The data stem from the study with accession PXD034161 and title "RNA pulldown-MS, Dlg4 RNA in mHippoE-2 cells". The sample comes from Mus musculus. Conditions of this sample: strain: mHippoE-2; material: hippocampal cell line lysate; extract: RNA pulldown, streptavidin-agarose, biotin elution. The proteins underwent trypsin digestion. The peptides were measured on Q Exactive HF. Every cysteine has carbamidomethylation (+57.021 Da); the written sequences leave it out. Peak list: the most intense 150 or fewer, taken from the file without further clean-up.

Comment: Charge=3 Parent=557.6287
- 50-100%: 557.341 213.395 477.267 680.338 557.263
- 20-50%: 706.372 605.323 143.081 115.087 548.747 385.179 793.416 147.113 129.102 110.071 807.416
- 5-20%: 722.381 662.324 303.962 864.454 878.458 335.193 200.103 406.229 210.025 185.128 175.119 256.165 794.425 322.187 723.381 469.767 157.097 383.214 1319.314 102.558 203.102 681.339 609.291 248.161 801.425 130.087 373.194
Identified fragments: 110.071: imm. H, 115.087: a2+, 129.102: y1-H2O+, 130.087: y1-NH3+, 143.081: b2+, 147.113: y1+, 185.128: int AL, 200.103: int QA, 203.102: int TT, 248.161: y2+, 256.165: b3+, 322.187: int LAH, 335.193: y3+, 406.229: y4+, 477.267: y5+, 605.323: y6+, 662.324: b7-H2O+, 680.338: b7+, 681.339: b7+ 13C, 706.372: y7+, 793.416: b8+, 794.425: b8+ 13C, 807.416: y8+, 864.454: b9+, 878.458: y9+
Peptide: AALAHSEIATTQAASTK
Confidence: almost certain
Close rivals: none close
Monoisotopic mass: 1669.8635 Da
Precursor mass error: +0.5 ppm
Cleavages seen: 12 of 16
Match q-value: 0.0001
Organism: Mus musculus
Order taken from the database: A4-E7